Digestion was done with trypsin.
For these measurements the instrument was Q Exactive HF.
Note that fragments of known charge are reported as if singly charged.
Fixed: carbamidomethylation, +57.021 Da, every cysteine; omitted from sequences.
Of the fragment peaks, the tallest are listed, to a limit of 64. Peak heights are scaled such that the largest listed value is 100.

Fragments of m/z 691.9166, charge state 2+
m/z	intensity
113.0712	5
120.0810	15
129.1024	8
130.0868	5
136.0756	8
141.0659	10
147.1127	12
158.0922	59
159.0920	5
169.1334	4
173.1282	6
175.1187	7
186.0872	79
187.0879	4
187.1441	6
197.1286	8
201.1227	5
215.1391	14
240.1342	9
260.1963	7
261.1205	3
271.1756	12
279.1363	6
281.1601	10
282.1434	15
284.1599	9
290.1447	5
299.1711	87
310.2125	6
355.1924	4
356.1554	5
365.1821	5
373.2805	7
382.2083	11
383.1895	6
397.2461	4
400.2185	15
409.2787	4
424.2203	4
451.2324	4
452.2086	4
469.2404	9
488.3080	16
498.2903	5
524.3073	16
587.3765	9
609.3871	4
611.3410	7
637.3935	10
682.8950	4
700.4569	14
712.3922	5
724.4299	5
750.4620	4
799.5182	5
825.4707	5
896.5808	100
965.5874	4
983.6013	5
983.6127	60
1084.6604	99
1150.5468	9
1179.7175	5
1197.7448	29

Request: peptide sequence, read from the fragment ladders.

The 2+ precursor ion, m/z 691.9166, has neutral mass 1381.819 Da.

We read the y series from the C-terminus, starting from water plus a proton (19.018):
y1 147.1127: +128.0949 = K
y2 260.1963: +113.0836 = L/I
y3 373.2805: +113.0842 = L/I
y4 488.3080: +115.0275 = D
y5 587.3765: +99.0685 = V
y6 700.4569: +113.0804 = L/I
y8 896.5808: +196.1239 = a gap, perhaps P + V
y9 983.6127: +87.0319 = S
y10 1084.6604: +101.0477 = T
y11 1197.7448: +113.0844 = L/I
Between the last y ion and the whole peptide (MH+): 185.08 = a gap, perhaps A + N, or G + Q

b series, read from the N-terminus, beginning at a proton (1.007):
b2 186.0872: +185.0799 = a gap, perhaps A + N, or G + Q
b3 299.1711: +113.0839 = L/I
b4 400.2185: +101.0474 = T

The steps fix {185.0799}LTS{196.1239}LVDLLK, where a mass stands for residues that they leave open. Leu and Ile weigh the same, so both are written L.

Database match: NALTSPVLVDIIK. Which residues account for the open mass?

NA accounts for the 185.0799 gap (calc. 185.080).
PV accounts for the 196.1239 gap (calc. 196.121).
Total: 1381.818 Da calculated, 1381.819 Da from the precursor.

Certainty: 0.99
Fragment annotation: 129.1024 y1-18, 130.0868 y1-17, 147.1127 y1, 158.0922 a2, 169.1334 internal-PV-28, 186.0872 b2, 187.1441 internal-LT-28, 197.1286 internal-PV, 215.1391 internal-LT, 260.1963 y2, 271.1756 a3, 281.1601 b3-18, 282.1434 b3-17, 284.1599 internal-SPV, 299.1711 b3, 310.2125 internal-PVL, 373.2805 y3, 382.2083 b4-18, 383.1895 b4-17, 397.2461 internal-SPVL, 400.2185 b4, 409.2787 internal-PVLV, 469.2404 b5-18, 488.3080 y4, 524.3073 internal-PVLVD, 587.3765 y5, 637.3935 internal-PVLVDI, 700.4569 y6, 896.5808 y8, 983.6127 y9, 1084.6604 y10, 1197.7448 y11